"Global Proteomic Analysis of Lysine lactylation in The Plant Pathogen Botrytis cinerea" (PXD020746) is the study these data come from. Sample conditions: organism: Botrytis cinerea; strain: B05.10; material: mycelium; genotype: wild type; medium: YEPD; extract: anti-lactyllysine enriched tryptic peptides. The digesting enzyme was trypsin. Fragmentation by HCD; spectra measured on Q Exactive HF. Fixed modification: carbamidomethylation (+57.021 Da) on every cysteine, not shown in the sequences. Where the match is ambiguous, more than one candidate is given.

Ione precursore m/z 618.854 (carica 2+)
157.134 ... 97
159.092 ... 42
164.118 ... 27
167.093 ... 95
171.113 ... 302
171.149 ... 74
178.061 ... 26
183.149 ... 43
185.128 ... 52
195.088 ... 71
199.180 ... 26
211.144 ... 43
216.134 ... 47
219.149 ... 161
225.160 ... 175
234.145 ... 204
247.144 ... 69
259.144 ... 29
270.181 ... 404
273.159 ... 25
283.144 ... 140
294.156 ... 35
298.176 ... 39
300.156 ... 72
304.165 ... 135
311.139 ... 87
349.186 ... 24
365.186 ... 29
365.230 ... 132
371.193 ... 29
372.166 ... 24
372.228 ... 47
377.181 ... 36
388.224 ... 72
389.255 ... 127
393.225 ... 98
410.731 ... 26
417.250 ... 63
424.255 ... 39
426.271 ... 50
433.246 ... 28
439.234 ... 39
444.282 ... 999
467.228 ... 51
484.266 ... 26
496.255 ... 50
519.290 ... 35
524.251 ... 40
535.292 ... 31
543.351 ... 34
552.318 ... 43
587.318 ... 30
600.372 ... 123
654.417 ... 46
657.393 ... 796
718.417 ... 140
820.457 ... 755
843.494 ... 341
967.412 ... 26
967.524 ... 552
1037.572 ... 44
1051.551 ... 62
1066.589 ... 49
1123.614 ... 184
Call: IGVFYGGVPISK
Certainty: 99%
Not ruled out: none found
Mods: none
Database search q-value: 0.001
Marked peaks: 444.28 [y4], 657.39 [y7], 820.46 [y8], 967.52 [y9], 270.18 [b3], 171.11 [b2], 234.15 [y2], 1123.61 [y11], 219.15 [int VF-CO], 283.14 [int FY-CO], 304.17 [int GVF], 389.26 [a4], 600.37 [y6], 311.14 [int FY], 247.14 [int VF], 417.25 [b4], 467.23 [int GVFY], 426.27 [y4-H2O], 1066.59 [y10], 216.13 [y2-H2O], 183.15 [int PI-CO], 211.14 [int PI], 298.18 [int PIS], 377.18 [int YGGV], 543.35 [y5], 484.27 [y9(2+)], 410.73 [y8(2+)]